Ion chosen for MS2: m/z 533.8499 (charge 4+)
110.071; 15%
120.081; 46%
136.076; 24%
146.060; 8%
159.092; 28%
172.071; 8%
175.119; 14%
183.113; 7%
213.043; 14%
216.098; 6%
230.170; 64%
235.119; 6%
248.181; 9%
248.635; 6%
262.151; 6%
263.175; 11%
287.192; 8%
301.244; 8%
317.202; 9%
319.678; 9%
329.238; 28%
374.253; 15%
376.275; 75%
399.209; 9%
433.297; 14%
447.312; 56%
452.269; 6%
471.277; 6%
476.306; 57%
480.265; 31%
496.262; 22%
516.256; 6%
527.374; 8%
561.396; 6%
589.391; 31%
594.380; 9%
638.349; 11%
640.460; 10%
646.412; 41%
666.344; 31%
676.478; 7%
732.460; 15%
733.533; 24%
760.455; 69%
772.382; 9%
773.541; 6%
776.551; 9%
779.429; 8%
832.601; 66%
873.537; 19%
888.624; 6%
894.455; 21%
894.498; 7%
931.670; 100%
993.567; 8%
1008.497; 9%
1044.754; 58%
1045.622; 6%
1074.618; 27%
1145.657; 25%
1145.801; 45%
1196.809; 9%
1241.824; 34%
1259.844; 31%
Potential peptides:
#1 [TMT6plex]-VFIGNLNTLVVK[TMT6plex]K[TMT6plex] | almost certain
PTMs: a TMT 6/10/11-plex tag on the N-terminus, a TMT 6/10/11-plex tag on K12 and a TMT 6/10/11-plex tag on K13
Bond coverage: 12 of 12
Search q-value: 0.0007
Neutral mass: 2131.370 Da
Matched peaks:
  376.275 y1
  733.533 y2
  832.601 y3
  931.670 y4
  1044.754 y5
  1145.801 y6
  1259.844 y7
  329.238 b1
  476.306 b2
  589.391 b3
  646.412 b4
  760.455 b5
  873.537 b6
  1241.824 y7-18
  301.244 a1
  561.396 a3
  732.460 a5
  172.071 int GN
  216.098 int NT
  120.081 immonium F
  230.170 cleaved tag

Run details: Derived from Homo sapiens. Sample conditions: material: esophageal biopsy; multiplexed: Barrett's esophagus, paired adjacent normal and non-Barrett's control biopsies. enzyme=trypsin. Run on Q Exactive HF-X. Fragment peaks have been charge-reduced to 1+ wherever their charge could be determined.